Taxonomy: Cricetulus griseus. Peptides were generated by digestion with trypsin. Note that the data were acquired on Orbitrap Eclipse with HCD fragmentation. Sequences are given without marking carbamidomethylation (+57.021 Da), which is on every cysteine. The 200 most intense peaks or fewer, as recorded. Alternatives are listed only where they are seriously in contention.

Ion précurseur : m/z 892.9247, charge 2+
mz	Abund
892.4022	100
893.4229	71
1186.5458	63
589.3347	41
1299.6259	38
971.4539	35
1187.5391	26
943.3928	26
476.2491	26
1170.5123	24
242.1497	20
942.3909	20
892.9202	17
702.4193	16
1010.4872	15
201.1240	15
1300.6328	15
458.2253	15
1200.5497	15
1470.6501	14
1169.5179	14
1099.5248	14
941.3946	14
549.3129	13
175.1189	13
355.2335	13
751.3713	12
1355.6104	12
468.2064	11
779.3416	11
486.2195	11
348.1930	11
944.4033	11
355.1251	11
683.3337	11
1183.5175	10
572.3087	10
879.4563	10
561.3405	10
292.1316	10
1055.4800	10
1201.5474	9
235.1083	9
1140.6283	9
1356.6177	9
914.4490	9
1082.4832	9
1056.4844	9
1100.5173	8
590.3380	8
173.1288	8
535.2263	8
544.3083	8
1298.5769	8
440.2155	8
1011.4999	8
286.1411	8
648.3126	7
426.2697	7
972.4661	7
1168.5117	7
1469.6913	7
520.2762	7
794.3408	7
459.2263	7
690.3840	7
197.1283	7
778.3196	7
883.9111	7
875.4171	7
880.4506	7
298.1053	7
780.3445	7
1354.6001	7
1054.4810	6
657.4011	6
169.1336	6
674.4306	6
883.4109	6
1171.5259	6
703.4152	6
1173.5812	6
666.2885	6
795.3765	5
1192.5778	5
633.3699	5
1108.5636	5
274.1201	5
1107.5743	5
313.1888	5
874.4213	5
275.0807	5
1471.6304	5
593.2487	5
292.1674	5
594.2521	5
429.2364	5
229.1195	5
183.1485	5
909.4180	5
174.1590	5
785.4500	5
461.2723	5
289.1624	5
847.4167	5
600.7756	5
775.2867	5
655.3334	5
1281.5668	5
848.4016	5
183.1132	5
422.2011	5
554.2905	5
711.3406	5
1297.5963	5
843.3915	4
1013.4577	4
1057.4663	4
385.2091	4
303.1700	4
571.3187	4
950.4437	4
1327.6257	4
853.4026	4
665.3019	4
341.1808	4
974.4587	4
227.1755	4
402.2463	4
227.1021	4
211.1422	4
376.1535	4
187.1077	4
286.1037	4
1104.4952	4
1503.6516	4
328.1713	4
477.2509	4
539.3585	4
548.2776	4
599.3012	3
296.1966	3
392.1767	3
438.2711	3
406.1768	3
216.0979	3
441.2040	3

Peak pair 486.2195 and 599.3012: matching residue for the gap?
The residue mass of leucine or isoleucine (L/I) is 113.0841, which matches the gap of 113.0817.

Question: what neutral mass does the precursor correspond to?
1783.835 Da = 2 × (m/z − 1.00728).

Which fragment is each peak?
175.1189 (y_1); 289.1624 (y_2); 402.2463 (y_3); 549.3129 (y_4); 751.3713 (y_6); 914.4490 (y_7); 971.4539 (y_8); 1099.5248 (y_9); 1186.5458 (y_10); 1299.6259 (y_11); 486.2195 (b_5); 599.3012 (b_6); 1082.4832 (y_9-NH3); 1169.5179 (y_10-NH3); 298.1053 (b_3-H2O); 355.1251 (b_4-H2O); 468.2064 (b_5-H2O); 853.4026 (b_9-H2O); 1104.4952 (b_11-NH3); 458.2253 (a_5); 883.9111 (precursor-H2O^2); 892.9202 (precursor^2); 286.1411 (int. DGL); 459.2263 (a_5 isotope); 1187.5391 (y_10 isotope); 1300.6328 (y_11 isotope)

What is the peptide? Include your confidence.
EADGLLSQGYSDFINR
P(correct): 99%
Also possible: n/a

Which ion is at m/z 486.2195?
m/z 486.2195 is due to b_5, that is, the first 5 residues (EADGL), charge 1+.

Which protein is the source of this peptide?
ATP-dependent RNA helicase (Ddx1, A0A8C2M6G7), residues 371 to 386.

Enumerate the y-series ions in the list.
y1, y2, y3, y4, y6, y7, y8, y9, y10 and y11.